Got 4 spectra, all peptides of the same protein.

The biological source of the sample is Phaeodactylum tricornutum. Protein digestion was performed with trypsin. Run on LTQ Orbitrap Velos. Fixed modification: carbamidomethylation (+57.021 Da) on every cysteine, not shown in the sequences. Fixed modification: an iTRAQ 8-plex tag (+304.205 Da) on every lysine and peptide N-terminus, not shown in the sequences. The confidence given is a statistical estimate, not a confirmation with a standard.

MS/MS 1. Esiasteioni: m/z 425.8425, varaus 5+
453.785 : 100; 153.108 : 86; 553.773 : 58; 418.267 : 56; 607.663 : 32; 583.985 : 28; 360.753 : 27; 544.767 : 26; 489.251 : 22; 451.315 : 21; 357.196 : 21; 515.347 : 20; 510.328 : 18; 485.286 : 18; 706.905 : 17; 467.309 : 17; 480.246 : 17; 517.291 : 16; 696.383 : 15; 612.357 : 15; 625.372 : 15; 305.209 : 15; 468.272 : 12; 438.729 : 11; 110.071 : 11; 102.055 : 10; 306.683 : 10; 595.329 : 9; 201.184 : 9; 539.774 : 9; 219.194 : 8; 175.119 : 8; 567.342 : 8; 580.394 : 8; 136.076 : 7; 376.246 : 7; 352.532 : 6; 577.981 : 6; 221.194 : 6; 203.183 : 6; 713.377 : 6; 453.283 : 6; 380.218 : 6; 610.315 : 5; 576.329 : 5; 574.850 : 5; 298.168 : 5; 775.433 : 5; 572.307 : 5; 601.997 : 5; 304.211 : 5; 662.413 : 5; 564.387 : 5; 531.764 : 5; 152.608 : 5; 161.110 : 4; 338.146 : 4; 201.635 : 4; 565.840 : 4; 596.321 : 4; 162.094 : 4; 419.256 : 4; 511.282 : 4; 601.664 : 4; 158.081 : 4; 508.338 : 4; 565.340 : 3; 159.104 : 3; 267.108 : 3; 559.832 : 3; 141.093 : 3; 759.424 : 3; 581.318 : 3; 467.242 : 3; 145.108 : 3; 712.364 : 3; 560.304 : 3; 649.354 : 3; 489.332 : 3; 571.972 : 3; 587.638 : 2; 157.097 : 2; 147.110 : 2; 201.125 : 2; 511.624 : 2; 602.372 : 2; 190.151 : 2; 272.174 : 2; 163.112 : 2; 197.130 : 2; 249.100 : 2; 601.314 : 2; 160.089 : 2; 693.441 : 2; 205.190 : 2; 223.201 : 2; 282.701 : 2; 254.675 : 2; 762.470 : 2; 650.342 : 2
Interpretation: AAEHYTEIADIKR (almost certain)
Marked peaks: 175.119 -> y1+, 304.211 -> y2++, 360.753 -> y3++, 418.267 -> y4++, 453.785 -> y5++, 510.328 -> y6++, 574.850 -> y7++, 625.372 -> y8++, 706.905 -> y9++, 775.433 -> y10++, 517.291 -> y10+++, 560.304 -> y11+++, 583.985 -> y12+++, 376.246 -> b1+, 576.329 -> b3+, 357.196 -> b4++, 438.729 -> b5++, 489.251 -> b6++, 553.773 -> b7++, 610.315 -> b8++, 565.840 -> y7-H2O++, 480.246 -> b6-H2O++, 544.767 -> b7-H2O++, 601.314 -> b8-H2O++, 267.108 -> int EH, 338.146 -> int AEH, 102.055 -> imm E, 110.071 -> imm H, 136.076 -> imm Y, 305.209 -> cleaved tag

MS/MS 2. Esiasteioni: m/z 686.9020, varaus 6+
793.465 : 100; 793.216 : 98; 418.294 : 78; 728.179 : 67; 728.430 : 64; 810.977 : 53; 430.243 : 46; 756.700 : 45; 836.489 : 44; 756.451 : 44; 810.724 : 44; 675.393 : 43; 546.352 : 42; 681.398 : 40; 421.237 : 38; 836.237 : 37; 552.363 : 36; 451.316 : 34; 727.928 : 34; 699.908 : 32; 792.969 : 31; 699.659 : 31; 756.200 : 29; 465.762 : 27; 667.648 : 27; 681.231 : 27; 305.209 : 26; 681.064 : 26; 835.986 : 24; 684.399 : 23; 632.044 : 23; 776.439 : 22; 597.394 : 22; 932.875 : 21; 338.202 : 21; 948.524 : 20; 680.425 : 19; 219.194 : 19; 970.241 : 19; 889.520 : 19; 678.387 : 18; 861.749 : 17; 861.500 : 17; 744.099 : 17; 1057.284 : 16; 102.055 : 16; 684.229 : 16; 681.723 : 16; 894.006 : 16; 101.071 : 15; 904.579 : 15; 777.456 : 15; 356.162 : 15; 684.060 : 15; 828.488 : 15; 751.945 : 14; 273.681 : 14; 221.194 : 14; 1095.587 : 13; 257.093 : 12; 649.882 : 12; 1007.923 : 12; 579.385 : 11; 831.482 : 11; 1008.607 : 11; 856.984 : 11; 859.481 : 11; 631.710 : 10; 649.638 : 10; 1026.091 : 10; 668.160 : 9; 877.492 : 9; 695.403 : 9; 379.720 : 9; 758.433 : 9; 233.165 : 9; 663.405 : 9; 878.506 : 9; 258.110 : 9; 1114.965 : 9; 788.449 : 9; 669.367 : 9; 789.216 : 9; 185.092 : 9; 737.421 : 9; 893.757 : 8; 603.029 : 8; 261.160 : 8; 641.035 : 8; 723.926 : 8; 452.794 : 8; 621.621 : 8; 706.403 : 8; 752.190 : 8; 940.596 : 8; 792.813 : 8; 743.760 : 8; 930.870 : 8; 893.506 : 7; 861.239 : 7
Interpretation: LQETTAFLLEALKENKPEHAFLQTK (almost certain)
Marked peaks: 451.316 -> y1+, 552.363 -> y2+, 680.425 -> y3+, 603.029 -> y10+++, 641.035 -> y11+++, 684.060 -> y12+++, 889.520 -> y15+++, 970.241 -> y17+++, 1007.923 -> y18+++, 418.294 -> b1+, 546.352 -> b2+, 675.393 -> b3+, 776.439 -> b4+, 877.492 -> b5+, 948.524 -> b6+, 1095.587 -> b7+, 663.405 -> y3-NH3+, 758.433 -> b4-H2O+, 859.481 -> b5-H2O+, 101.071 -> imm Q, 102.055 -> imm E, 305.209 -> cleaved tag, 684.399 -> y12+++ iso1

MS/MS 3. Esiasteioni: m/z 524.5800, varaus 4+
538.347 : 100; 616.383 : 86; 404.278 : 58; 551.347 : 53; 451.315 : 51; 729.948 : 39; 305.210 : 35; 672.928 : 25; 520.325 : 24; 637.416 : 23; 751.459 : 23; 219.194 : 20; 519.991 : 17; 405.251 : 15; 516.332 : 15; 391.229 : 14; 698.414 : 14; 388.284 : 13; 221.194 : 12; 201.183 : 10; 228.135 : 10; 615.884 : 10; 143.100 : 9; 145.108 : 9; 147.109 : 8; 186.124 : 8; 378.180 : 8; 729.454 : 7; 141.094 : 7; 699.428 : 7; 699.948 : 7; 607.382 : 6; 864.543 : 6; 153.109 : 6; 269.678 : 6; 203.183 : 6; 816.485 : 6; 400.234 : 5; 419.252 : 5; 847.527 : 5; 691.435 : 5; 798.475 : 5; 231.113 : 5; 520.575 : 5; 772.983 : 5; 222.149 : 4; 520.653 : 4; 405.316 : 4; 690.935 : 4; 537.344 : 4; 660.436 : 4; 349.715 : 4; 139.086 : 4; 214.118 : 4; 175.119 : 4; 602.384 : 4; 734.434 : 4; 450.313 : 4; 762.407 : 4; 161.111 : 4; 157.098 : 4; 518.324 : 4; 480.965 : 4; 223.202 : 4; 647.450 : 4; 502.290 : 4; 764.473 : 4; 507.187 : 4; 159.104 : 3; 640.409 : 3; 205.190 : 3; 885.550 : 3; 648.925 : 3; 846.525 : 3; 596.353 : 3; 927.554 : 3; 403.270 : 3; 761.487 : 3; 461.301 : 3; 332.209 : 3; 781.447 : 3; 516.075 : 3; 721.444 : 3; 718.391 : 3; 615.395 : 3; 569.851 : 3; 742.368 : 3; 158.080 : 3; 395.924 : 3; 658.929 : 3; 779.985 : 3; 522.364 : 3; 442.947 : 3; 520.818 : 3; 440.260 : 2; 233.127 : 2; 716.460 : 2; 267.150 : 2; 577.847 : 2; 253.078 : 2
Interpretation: VFFTKLNVSK (almost certain)
Marked peaks: 451.315 -> y1+, 538.347 -> y2+, 269.678 -> y2++, 637.416 -> y3+, 751.459 -> y4+, 864.543 -> y5+, 648.925 -> y6++, 772.983 -> y8++, 404.278 -> b1+, 551.347 -> b2+, 698.414 -> b3+, 616.383 -> b5++, 672.928 -> b6++, 729.948 -> b7++, 734.434 -> y4-NH3+, 640.409 -> y6-NH3++, 690.935 -> y7-NH3++, 764.473 -> y8-NH3++, 781.447 -> b4-H2O+, 607.382 -> b5-H2O++, 520.325 -> precursor-NH3++++, 186.124 -> int NV-CO, 214.118 -> int NV, 228.135 -> int LN, 660.436 -> int KLN, 305.210 -> cleaved tag, 520.575 -> precursor-NH3++++ iso1, 691.435 -> y7-NH3++ iso1

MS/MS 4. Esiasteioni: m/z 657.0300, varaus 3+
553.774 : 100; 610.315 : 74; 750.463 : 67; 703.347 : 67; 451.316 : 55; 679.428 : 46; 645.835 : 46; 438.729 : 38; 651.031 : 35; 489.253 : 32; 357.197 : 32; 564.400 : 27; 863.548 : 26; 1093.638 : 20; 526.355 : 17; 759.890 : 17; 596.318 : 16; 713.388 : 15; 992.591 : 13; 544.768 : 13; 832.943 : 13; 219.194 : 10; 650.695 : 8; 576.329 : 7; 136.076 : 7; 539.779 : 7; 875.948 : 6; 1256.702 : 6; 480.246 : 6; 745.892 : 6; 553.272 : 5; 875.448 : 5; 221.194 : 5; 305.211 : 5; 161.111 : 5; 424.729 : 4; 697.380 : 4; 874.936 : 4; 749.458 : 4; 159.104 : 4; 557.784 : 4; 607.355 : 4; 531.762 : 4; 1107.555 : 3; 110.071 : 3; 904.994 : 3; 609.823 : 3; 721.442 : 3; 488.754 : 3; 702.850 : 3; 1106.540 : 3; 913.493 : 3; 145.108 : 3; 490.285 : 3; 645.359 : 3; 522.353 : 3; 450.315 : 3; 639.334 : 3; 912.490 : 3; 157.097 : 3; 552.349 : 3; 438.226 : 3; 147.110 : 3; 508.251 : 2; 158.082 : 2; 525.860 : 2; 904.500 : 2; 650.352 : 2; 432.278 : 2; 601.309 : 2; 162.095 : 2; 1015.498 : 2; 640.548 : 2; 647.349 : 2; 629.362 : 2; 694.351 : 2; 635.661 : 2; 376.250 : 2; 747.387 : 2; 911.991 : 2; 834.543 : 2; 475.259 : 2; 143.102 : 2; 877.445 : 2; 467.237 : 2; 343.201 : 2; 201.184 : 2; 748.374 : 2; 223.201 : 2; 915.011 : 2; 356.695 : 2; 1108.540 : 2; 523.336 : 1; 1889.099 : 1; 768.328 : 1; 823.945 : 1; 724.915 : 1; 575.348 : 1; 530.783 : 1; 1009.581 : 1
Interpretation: AAEHYTEIADIK (almost certain)
Marked peaks: 451.316 -> y1+, 564.400 -> y2+, 679.428 -> y3+, 750.463 -> y4+, 863.548 -> y5+, 432.278 -> y5++, 992.591 -> y6+, 1093.638 -> y7+, 1256.702 -> y8+, 697.380 -> y9++, 376.250 -> b1+, 576.329 -> b3+, 713.388 -> b4+, 357.197 -> b4++, 438.729 -> b5++, 489.253 -> b6++, 1106.540 -> b7+, 553.774 -> b7++, 610.315 -> b8++, 645.835 -> b9++, 703.347 -> b10++, 759.890 -> b11++, 480.246 -> b6-H2O++, 544.768 -> b7-H2O++, 601.309 -> b8-H2O++, 651.031 -> precursor-H2O+++, 110.071 -> imm H, 136.076 -> imm Y, 305.211 -> cleaved tag

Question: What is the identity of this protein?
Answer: Clathrin heavy chain (CHC, B7G4Y3).